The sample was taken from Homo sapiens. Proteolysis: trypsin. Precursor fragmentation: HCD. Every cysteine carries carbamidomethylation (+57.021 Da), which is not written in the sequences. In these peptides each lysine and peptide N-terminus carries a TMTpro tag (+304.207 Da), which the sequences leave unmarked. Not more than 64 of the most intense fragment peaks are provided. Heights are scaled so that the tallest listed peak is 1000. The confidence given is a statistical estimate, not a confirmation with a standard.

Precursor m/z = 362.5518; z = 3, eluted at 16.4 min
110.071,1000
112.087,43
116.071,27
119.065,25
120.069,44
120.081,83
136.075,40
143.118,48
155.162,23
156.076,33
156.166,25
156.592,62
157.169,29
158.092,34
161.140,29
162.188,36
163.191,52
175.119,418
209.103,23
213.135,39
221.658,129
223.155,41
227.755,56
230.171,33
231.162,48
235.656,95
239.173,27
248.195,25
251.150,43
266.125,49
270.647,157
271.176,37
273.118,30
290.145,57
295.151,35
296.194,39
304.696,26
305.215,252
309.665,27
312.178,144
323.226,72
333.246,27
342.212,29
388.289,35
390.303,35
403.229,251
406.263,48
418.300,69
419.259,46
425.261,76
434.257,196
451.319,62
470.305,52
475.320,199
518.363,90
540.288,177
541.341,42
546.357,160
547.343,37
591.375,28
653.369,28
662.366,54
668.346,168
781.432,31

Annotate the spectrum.
y1 at 175.119 | y2 at 290.145 | y3 at 403.229 | y4 at 540.288 | y4²⁺ at 270.647 | y6 at 668.346 | b1 at 418.300 | b2 at 475.320 | b3 at 546.357 | b4²⁺ at 342.212 | y1-NH3 at 158.092 | y2-NH3 at 273.118 | a1 at 390.303 | a3 at 518.363 | int AH at 209.103 | int HL-CO at 223.155 | int HL at 251.150 | int GAH at 266.125 | Imm-H at 110.071 | Imm-R-NH3 at 112.087 | cleaved tag at 305.215

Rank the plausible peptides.
1. LGAHLDR (near certain)

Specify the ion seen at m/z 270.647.
mz=270.647; ion=y4²⁺; description=the last 4 residues (HLDR), charge 2+

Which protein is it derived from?
Transmembrane protein 74 (TMEM74, Q96NL1), residues 224 to 230 (shared; other genes: 1).